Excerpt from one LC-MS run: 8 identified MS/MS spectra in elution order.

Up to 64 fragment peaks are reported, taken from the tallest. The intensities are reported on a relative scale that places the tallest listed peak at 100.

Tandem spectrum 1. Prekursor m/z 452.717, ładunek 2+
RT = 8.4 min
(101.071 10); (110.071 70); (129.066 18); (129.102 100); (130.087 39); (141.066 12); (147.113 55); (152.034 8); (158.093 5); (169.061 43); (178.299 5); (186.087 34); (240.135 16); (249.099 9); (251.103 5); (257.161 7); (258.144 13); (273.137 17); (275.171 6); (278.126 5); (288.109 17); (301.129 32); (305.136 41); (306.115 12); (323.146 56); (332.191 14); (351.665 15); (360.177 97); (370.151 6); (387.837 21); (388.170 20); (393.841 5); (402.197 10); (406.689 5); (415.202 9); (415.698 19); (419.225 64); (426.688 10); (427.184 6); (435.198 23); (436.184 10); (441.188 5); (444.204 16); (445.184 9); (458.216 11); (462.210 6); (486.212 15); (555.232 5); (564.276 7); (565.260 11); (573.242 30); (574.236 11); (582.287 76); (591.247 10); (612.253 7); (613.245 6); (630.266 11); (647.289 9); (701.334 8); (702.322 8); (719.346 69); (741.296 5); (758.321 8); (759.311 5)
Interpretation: GQHYSGQK
Assignment confidence: 99%
Could also be: none
Peak identities: 101.071 Imm-Q, 110.071 Imm-H, 129.102 y1-H2O, 130.087 y1-NH3, 147.113 y1, 158.093 a2, 169.061 b2-NH3, 186.087 b2, 251.103 internal-YS, 257.161 y2-H2O, 258.144 y2-NH3, 273.137 internal-HY-CO, 275.171 y2, 301.129 internal-HY, 305.136 b3-H2O, 323.146 b3, 332.191 y3, 351.665 y6-NH3^2, 360.177 y6^2, 402.197 y4-NH3, 415.202 y7-H2O^2, 415.698 y7-NH3^2, 419.225 y4, 436.184 internal-YSGQ, 444.204 p-NH3^2, 445.184 internal-HYSG, 458.216 a4, 486.212 b4, 555.232 b5-H2O, 564.276 y5-H2O, 565.260 y5-NH3, 573.242 b5, 582.287 y5, 612.253 b6-H2O, 630.266 b6, 701.334 y6-H2O, 702.322 y6-NH3, 719.346 y6, 741.296 b7-NH3, 758.321 b7

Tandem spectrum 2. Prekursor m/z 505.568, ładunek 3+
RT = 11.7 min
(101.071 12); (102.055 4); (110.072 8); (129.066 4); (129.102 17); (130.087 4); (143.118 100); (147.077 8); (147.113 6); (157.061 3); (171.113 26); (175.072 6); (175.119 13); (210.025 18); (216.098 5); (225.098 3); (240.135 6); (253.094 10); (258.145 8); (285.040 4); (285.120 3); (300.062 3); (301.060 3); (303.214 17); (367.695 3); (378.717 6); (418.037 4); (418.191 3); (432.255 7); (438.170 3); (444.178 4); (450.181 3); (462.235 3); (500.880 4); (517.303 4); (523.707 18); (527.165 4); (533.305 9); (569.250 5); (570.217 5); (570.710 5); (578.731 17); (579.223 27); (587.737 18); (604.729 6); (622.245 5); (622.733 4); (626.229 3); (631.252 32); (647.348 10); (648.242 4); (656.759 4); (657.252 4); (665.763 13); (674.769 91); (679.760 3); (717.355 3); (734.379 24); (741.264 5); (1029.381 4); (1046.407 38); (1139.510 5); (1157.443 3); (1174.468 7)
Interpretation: DHC[Carbamidomethyl]NVDEKEIQK
Assignment confidence: 90%
Could also be: none
Peak identities: 101.071 Imm-Q, 102.055 Imm-E, 110.072 Imm-H, 129.102 y1-H2O, 130.087 y1-NH3, 147.113 y1, 225.098 a2, 253.094 b2, 258.145 y2-NH3, 378.717 y6-H2O^2, 517.303 y4, 527.165 b4, 626.229 b5, 741.264 b6

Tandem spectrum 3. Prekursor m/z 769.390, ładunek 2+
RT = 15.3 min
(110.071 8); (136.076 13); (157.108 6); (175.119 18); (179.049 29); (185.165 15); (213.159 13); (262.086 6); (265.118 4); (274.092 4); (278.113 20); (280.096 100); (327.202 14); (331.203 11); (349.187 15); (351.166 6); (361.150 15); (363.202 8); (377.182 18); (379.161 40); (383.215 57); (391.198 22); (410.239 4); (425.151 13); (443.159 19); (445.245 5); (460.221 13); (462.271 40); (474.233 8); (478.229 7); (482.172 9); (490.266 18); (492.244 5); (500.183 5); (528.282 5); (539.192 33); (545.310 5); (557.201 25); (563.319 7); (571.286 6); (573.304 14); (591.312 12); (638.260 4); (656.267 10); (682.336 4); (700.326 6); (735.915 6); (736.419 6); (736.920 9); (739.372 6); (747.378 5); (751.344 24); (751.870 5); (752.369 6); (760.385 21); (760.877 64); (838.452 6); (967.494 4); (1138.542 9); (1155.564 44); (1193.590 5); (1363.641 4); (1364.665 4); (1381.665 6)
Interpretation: RTSPEELLNDHAR
Assignment confidence: 99%
Could also be: none
Peak identities: 110.071 Imm-H, 157.108 y1-H2O, 175.119 y1, 383.215 y3, 571.286 b5, 682.336 b12^2, 700.326 b6, 760.385 p-H2O^2, 760.877 p-NH3^2, 838.452 y7, 967.494 y8, 1138.542 b10-NH3, 1155.564 b10, 1193.590 y10, 1381.665 y12

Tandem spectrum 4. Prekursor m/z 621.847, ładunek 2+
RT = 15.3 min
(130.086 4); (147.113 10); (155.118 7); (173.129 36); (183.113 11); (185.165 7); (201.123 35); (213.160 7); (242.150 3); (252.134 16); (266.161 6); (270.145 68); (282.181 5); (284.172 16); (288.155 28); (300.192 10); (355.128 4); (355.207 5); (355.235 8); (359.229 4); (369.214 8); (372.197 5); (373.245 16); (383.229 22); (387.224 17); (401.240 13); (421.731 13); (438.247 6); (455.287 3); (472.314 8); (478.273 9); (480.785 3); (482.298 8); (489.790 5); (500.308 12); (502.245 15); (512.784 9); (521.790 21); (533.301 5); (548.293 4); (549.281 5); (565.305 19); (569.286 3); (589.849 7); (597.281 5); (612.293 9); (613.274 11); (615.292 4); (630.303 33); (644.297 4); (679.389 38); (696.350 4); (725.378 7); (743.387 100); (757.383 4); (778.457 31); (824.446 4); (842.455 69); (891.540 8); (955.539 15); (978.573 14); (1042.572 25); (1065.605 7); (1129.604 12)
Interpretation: LSSLVIQM[Oxidation]AHK
Assignment confidence: 99%
Could also be: none
Peak identities: 130.086 y1-NH3, 147.113 y1, 173.129 a2, 183.113 b2-H2O, 185.165 internal-LV-CO, 201.123 b2, 213.160 internal-LV, 242.150 internal-IQ, 266.161 y2-H2O, 270.145 b3-H2O, 282.181 internal-SLV-H2O, 284.172 y2, 288.155 b3, 300.192 internal-SLV, 355.207 y3, 372.197 y6^2, 373.245 a4, 383.229 b4-H2O, 387.224 internal-SSLV, 401.240 b4, 421.731 y7^2, 438.247 y4-CH4SO, 472.314 a5, 478.273 y8^2, 482.298 b5-H2O, 489.790 y9-CH4SO^2, 500.308 b5, 502.245 y4, 512.784 y9-H2O^2, 521.790 y9^2, 565.305 y10^2, 589.849 p-CH4SO^2, 613.274 y5-NH3, 630.303 y5, 679.389 y6-CH4SO, 743.387 y6, 778.457 y7-CH4SO, 842.455 y7, 891.540 y8-CH4SO, 955.539 y8, 978.573 y9-CH4SO, 1042.572 y9, 1065.605 y10-CH4SO, 1129.604 y10

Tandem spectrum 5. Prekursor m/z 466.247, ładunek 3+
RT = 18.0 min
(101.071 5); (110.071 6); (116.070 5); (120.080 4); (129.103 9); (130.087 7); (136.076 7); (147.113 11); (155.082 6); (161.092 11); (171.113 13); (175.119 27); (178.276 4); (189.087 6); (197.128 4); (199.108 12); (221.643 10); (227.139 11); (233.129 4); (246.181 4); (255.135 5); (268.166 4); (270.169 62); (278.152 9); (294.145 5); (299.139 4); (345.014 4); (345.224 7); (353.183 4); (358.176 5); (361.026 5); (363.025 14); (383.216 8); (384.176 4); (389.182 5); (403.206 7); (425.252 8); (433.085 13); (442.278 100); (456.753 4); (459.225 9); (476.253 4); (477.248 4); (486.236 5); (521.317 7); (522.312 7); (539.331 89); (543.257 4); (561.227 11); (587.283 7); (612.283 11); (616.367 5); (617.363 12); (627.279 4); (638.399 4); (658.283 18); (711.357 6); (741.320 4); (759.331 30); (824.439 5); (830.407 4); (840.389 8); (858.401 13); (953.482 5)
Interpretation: TPPYQGDVPPGIR
Assignment confidence: 99%
Could also be: none
Peak identities: 101.071 Imm-Q, 136.076 Imm-Y, 155.082 internal-PG, 171.113 a2, 175.119 y1, 197.128 internal-VP, 199.108 b2, 221.643 y4^2, 268.166 a3, 270.169 y5^2, 278.152 b3-H2O, 345.224 y3, 358.176 internal-PPY, 389.182 internal-PYQ, 425.252 y4-NH3, 442.278 y4, 459.225 b4, 486.236 internal-PPYQ, 539.331 y5, 543.257 internal-PPYQG, 561.227 internal-PYQGD, 587.283 b5, 627.279 b6-NH3, 638.399 y6, 658.283 internal-PPYQGD, 741.320 b7-H2O, 759.331 b7, 830.407 a8, 840.389 b8-H2O, 858.401 b8

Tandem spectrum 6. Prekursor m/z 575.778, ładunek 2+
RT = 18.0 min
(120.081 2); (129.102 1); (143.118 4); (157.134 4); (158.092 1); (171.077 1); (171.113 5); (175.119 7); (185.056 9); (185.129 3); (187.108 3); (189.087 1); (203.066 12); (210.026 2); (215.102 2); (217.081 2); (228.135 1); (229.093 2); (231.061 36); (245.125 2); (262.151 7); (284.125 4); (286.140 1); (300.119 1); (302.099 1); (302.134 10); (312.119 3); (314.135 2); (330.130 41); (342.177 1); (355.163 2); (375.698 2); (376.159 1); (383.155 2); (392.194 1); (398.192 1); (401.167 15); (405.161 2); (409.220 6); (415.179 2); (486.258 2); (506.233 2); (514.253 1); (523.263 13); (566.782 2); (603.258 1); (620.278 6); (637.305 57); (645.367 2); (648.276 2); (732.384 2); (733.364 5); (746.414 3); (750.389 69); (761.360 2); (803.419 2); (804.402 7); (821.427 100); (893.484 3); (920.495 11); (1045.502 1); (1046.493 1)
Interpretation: DDVALNNFSR
Assignment confidence: 99%
Could also be: none
Peak identities: 120.081 Imm-F, 143.118 internal-VA-CO, 157.134 internal-AL-CO, 158.092 y1-NH3, 171.113 internal-VA, 175.119 y1, 185.129 internal-AL, 187.108 internal-DV-CO, 203.066 a2, 215.102 internal-DV, 228.135 internal-LN, 229.093 internal-NN, 231.061 b2, 245.125 y2-NH3, 262.151 y2, 286.140 internal-DVA, 302.134 a3, 312.119 b3-H2O, 330.130 b3, 342.177 internal-LNN, 375.698 y6^2, 376.159 internal-NNF, 383.155 b4-H2O, 392.194 y3-NH3, 401.167 b4, 409.220 y3, 486.258 a5, 506.233 y4-NH3, 514.253 b5, 523.263 y4, 620.278 y5-NH3, 637.305 y5, 732.384 y6-H2O, 733.364 y6-NH3, 750.389 y6, 803.419 y7-H2O, 804.402 y7-NH3, 821.427 y7, 920.495 y8

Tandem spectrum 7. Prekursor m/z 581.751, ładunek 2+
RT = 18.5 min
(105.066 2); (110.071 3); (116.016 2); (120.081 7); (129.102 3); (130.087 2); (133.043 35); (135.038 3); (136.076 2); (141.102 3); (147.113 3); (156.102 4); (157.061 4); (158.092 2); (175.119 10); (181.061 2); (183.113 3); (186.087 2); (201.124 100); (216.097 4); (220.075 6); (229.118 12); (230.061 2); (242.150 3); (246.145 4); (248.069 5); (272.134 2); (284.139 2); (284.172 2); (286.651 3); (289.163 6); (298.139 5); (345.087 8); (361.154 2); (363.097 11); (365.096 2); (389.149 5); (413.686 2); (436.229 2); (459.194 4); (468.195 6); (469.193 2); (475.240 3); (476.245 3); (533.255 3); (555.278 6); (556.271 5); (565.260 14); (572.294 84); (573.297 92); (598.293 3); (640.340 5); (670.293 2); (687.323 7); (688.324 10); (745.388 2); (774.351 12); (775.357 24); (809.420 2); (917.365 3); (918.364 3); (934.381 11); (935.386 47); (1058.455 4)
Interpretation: DIC[Carbamidomethyl]SDPWNR
Assignment confidence: 99%
Could also be: none
Peak identities: 133.043 Imm-C(cam), 158.092 y1-NH3, 175.119 y1, 201.124 a2, 220.075 internal-C[Carbamidomethyl]S-CO, 229.118 b2, 230.061 internal-C[Carbamidomethyl]S-H2O, 248.069 internal-C[Carbamidomethyl]S, 272.134 y2-NH3, 284.139 internal-PW, 286.651 y4^2, 289.163 y2, 345.087 internal-C[Carbamidomethyl]SD-H2O, 361.154 a3, 363.097 internal-C[Carbamidomethyl]SD, 389.149 b3, 475.240 y3, 572.294 y4, 670.293 y5-NH3, 687.323 y5, 774.351 y6, 917.365 y7-NH3, 934.381 y7

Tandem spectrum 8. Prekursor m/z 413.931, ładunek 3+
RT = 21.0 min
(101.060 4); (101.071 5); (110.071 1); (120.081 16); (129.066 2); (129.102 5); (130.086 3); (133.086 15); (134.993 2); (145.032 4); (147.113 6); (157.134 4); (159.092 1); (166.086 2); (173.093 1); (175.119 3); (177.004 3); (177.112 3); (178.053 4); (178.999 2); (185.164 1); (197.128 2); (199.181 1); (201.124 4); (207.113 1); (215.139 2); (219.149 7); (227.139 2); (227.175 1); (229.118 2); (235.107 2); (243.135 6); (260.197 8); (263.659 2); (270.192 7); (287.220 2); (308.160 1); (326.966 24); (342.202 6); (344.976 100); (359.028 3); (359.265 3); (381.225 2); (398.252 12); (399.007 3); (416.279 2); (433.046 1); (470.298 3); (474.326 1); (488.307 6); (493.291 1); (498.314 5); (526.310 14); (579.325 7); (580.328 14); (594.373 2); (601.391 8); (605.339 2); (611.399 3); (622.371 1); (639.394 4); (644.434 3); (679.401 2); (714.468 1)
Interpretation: RLQQLIEVLK
Assignment confidence: 99%
Could also be: none
Peak identities: 101.071 Imm-Q, 129.102 y1-H2O, 130.086 y1-NH3, 147.113 y1, 260.197 y2, 263.659 b4^2, 270.192 b2, 342.202 internal-IEV, 359.265 y3, 381.225 b3-NH3, 398.252 b3, 470.298 y4-H2O, 488.307 y4, 498.314 a4, 526.310 b4, 601.391 y5, 611.399 a5, 622.371 b5-NH3, 639.394 b5, 714.468 y6

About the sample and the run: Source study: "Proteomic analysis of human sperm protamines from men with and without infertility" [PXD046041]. The sample derives from Homo sapiens. Enzyme: trypsin. Spectra from Orbitrap Fusion Lumos.